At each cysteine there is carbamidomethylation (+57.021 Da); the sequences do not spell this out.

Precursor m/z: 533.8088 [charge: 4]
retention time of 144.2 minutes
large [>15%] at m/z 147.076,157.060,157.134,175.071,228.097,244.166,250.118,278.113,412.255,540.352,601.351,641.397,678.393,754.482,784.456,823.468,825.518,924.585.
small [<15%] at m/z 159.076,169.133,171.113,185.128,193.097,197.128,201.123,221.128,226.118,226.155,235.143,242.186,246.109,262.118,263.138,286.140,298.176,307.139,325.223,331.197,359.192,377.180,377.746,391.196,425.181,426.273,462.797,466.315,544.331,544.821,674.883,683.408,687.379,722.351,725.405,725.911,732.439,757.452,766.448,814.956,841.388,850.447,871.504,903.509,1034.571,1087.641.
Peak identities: {"a2": 147.076, "b2-H2O": 157.060, "internal AI-CO": 157.134, "internal SA": 159.076, "internal PV-CO": 169.133, "internal VA": 171.113, "b2": 175.071, "internal AI": 185.128, "internal PV": 197.128, "internal VT": 201.123, "y2-H2O": 226.155, "b3-H2O": 228.097, "b5-H2O²⁺": 235.143, "internal IK": 242.186, "y2": 244.166, "b3": 246.109, "internal NY-CO": 250.118, "internal FN": 262.118, "internal YV": 263.138, "internal NY": 278.113, "y3-NH3": 298.176, "internal KPV": 325.223, "a4": 331.197, "b4": 359.192, "internal NYV": 377.180, "y7²⁺": 377.746, "y4": 412.255, "internal FNY": 425.181, "internal KPVT": 426.273, "y9²⁺": 462.797, "y5": 540.352, "y10²⁺": 544.331, "y11²⁺": 601.351, "y6": 641.397, "y12²⁺": 674.883, "b7": 683.408, "internal PVTFNY": 722.351, "y13²⁺": 725.405, "y13²⁺ iso1": 725.911, "y7": 754.482, "b8-H2O": 766.448, "b8": 784.456, "y15-NH3²⁺": 814.956, "y15²⁺": 823.468, "y8": 825.518, "y9": 924.585, "y10": 1087.641}
Match: SSAIKPVTFNYVALTKPAPK (99%)
PTMs: none
Calculated monoisotopic mass: 2131.2041 Da
Mass error: +0.9 ppm
Matched intensity: 83%
Cleavages seen: 15 of 19
Termini: one end was not made by the enzyme
Residues whose order the peaks leave open: P6-V7, P17-A18, P19-K20

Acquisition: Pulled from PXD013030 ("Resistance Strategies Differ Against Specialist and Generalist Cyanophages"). Sample details: organism: Synechococcus; treatment: cyanophage infection. For digestion, trypsin was used. Fragment spectra were generated by HCD and measured on Q Exactive.